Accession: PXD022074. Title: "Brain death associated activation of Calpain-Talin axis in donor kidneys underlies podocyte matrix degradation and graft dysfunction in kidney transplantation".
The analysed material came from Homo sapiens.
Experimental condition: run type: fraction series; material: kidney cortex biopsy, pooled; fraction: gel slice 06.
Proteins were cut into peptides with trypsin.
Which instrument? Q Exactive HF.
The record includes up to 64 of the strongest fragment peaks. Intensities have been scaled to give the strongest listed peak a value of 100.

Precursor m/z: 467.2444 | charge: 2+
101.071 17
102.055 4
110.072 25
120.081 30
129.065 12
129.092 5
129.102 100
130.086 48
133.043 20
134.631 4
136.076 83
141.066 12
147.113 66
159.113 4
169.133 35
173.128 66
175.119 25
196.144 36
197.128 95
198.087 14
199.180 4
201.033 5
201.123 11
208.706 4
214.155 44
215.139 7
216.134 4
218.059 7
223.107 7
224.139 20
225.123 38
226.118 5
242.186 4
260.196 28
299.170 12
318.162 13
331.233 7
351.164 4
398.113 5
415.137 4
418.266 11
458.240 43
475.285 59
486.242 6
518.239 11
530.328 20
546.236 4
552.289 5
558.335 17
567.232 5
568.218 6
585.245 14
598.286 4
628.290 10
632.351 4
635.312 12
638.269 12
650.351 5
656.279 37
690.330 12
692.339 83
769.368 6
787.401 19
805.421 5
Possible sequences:
- QLGC[+57.0215]GSALK (confidence 0.99)
Modifications: carbamidomethylation on C4
Molecular formula: C38H68N12O13S
Precursor error: -0.8 ppm
Intensity explained: 52%
Source protein: Scavenger receptor cysteine-rich type 1 protein M130 (CD163, Q86VB7)
Measured neutral mass: 932.474 Da
Peaks accounted for: 101.071 a1, 129.102 y1-H2O, 130.086 y1-NH3, 133.043 immonium C(cam), 147.113 y1, 201.123 y4-NH3(2+), 214.155 a2, 218.059 internal GC[+57.0215], 224.139 b2-H2O, 225.123 b2-NH3, 242.186 y2-H2O, 260.196 y2, 299.170 b3, 318.162 y6(2+), 331.233 y3, 418.266 y4, 458.240 parent-H2O(2+), 475.285 y5, 585.245 b6-H2O, 635.312 y6, 656.279 b7-H2O, 692.339 y7, 769.368 b8-H2O, 805.421 y8